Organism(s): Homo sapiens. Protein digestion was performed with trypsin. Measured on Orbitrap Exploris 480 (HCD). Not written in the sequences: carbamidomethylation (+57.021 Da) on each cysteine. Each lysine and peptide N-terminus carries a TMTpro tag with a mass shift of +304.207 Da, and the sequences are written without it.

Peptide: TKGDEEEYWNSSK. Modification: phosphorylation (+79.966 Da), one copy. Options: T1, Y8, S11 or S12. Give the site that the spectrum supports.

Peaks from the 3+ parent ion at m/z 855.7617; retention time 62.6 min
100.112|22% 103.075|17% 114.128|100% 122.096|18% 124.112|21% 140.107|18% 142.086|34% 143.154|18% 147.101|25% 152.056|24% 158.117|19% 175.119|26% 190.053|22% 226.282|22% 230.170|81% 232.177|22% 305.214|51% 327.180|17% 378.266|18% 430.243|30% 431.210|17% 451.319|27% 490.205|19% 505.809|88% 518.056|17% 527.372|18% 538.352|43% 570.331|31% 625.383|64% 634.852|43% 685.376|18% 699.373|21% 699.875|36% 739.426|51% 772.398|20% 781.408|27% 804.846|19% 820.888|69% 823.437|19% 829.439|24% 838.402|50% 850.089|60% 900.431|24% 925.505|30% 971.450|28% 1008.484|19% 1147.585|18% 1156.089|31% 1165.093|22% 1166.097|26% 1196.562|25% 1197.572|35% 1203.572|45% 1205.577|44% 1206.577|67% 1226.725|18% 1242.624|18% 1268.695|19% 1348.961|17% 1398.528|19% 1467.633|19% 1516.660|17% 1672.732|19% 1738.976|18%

Y8 bears the modification, and the peptide is TKGDEEEY(+79.97)WNSSK. The ions y3 at 625.383, y4 at 739.426 and b8++ at 820.888 fit Y8 and not S11. Judged by y3 at 625.383, y4 at 739.426 and b8++ at 820.888, the fit is to Y8 and not to S12. For b4++ at 505.809, b5++ at 570.331 and b6++ at 634.852, Y8 gives a match and placement on T1 gives none.

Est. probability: 99%
Assigned peaks:
505.81  b4++
820.89  b8++
625.38  y3
850.09  prec-NH3+++
739.43  y4
305.21  tag ion
538.35  y2
634.85  b6++
699.88  b7++ isotope
570.33  b5++
925.51  y5
451.32  y1
699.37  b7++
1268.70  b6
378.27  a1